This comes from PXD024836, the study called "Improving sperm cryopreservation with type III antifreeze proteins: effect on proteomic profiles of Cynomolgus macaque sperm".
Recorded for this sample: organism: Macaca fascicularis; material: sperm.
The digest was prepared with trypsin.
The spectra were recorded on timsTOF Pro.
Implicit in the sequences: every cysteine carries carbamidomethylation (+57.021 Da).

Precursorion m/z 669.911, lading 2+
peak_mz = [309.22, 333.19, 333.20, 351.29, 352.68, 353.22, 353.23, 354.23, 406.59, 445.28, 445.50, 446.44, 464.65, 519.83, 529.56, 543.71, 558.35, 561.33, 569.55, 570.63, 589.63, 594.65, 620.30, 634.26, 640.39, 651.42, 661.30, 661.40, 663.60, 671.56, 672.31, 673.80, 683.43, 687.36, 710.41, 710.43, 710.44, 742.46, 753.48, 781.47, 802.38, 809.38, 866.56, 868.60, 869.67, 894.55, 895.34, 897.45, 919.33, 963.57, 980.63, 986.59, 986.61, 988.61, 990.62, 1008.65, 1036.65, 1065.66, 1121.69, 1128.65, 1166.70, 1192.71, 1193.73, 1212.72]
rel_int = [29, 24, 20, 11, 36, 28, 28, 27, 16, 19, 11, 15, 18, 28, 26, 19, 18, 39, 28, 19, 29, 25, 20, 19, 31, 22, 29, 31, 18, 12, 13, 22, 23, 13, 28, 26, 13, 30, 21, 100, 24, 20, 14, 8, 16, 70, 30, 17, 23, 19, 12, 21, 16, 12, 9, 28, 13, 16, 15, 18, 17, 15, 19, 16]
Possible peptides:
1) PVRPFLAILGGAK: near certain
Elemental formula: C64H107N17O14; Calculated monoisotopic mass: 1337.8183 Da; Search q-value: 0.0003; Peptide ends: one end was not made by the enzyme; Order not fixed by the main ion series: P1-R3, P4-L6, L9-G11
Fragment assignments: [(353.23, "b3"), (445.28, "y5"), (561.33, "b11^2"), (661.40, "prec-NH3^2"), (710.44, "b6"), (753.48, "a7"), (781.47, "b7"), (866.56, "a8"), (894.55, "b8"), (986.61, "y10"), (990.62, "b9-NH3"), (1121.69, "b11"), (1192.71, "b12")]